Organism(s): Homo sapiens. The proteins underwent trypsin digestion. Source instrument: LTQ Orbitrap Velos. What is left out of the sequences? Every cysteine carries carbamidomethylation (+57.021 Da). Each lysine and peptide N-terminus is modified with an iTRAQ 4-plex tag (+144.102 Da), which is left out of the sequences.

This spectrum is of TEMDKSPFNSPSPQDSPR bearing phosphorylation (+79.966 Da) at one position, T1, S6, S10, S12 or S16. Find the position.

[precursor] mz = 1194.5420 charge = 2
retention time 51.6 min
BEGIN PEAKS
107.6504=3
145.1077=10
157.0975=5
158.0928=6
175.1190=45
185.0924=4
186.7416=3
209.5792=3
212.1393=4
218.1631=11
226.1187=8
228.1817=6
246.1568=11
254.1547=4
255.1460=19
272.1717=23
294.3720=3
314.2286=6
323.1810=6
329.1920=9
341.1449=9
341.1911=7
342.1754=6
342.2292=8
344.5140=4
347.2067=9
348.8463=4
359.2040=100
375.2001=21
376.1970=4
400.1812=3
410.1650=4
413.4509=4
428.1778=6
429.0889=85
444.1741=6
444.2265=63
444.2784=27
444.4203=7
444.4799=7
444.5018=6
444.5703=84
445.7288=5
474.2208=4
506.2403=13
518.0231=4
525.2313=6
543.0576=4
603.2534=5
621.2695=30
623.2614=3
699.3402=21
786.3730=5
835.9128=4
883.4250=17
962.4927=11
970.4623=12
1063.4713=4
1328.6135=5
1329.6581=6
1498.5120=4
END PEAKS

ion(s): y(9) at 970.4623 and y(12) at 1328.6135 | fits: S6 | does not fit: S10. The ion evidence from b(2) at 375.2001, b(3) at 506.2403 and b(4) at 621.2695 matches a modified S6 and not a modification on T1. The fragment evidence, y(8) at 883.4250, y(9) at 970.4623 and y(12) at 1328.6135, agrees with S6 but not with S12. The site of modification is S6; the peptide is TEMDKS[Phospho]PFNSPSPQDSPR.

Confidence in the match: 99%
Matched peaks:
y(3)	359.2040
y(1)	175.1190
b(4)	621.2695
y(2)	272.1717
y(6)	699.3402
b(2)	375.2001
y(2)-17	255.1460
y(8)	883.4250
b(3)	506.2403
y(9)	970.4623
b(1)	246.1568
a(1)	218.1631
b(6)-98	962.4927
intact tag	145.1077
a(2)	347.2067
internal PQD	341.1449
internal PQ	226.1187
y(3)-18	341.1911
internal PSPQD	525.2313
y(3)-17	342.1754
internal SPQD	428.1778
y(1)-17	158.0928
y(12)	1328.6135
b(4)-18	603.2534
internal SP-28	157.0975
y(7)	786.3730
internal SP	185.0924
b(2) M+1	376.1970